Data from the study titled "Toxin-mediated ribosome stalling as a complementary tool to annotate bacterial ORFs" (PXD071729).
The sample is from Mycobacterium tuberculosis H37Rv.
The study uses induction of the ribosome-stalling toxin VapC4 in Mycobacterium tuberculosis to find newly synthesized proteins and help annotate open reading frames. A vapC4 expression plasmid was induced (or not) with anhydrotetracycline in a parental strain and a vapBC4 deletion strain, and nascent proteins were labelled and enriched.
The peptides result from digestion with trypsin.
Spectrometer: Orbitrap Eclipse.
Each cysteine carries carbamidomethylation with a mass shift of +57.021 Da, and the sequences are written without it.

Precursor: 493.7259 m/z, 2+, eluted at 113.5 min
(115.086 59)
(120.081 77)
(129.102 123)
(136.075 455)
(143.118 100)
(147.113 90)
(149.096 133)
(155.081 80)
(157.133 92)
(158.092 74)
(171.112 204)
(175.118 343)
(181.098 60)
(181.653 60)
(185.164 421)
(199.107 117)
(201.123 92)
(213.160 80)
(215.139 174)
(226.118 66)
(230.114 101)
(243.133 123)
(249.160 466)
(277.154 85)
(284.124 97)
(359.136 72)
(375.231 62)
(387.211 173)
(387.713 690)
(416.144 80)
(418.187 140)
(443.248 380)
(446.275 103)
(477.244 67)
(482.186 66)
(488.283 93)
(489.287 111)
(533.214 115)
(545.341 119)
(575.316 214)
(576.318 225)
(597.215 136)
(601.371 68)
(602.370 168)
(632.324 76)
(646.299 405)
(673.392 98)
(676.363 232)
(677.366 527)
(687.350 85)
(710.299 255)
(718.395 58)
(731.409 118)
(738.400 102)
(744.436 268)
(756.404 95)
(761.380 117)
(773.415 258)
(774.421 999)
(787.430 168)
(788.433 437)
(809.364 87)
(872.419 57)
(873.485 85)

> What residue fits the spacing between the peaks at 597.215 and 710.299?
The interval measures 113.084 and matches leucine or isoleucine (L/I), residue mass 113.084.

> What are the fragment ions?
mz,ion
175.118,y1 +R
482.186,y3 +CM[+15.9949]
597.215,y4 +D
710.299,y5 +L
277.154,b2 +LY
158.092,y1-NH3
418.187,y3-CH4SO
533.214,y4-CH4SO
646.299,y5-CH4SO
809.364,y6-CH4SO
249.160,a2
136.075,immonium Y

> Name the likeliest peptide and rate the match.
LYLDCM[+15.9949]R
Match probability: 98%